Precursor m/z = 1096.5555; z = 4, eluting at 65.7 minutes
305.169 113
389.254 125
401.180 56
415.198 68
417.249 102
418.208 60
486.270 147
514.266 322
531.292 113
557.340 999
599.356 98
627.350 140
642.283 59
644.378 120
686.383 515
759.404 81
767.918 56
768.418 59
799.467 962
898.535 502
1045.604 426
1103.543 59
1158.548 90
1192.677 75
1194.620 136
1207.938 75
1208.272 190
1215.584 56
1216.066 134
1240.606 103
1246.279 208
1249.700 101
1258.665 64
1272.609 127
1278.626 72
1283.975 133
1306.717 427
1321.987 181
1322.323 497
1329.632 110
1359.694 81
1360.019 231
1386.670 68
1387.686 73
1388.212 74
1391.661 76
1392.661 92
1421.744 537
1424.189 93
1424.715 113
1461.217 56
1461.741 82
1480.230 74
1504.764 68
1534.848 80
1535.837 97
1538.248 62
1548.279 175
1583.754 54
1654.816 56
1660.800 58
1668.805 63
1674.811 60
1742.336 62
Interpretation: FGVLNLDANQNVSSFEEKPRDEIGW[Trp->Kynurenin]INGGFFVLEPSVVR (prob. 25%) or something else (prob. 75%)
Observed mass: 4382.193 Da
Annotation:
mz,ion
557.340,y5
799.467,y7
686.383,y6
898.535,y8
1306.717,y12
1045.604,y9
514.266,b5-NH3
627.350,b6-NH3
389.254,a4
644.378,b6
531.292,b5
417.249,b4
1249.700,y11
1461.741,parent+++
759.404,b7
1192.677,y10
418.208,int. W[Trp->Kynurenin]IN
1660.800,b30-H2O++
401.180,int. RDE

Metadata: Sample origin: Cupriavidus necator H16. Sample conditions: strain: H16 (DSM 428); genome: GCA_000009285.2; material: whole cells; setting: chemostat steady state; medium: minimal medium, ammonium limitation (fructose carbon source); dilution rate: 0.20 per hour. Proteins were digested with trypsin. Precursors were fragmented using HCD; instrument: Q Exactive HF.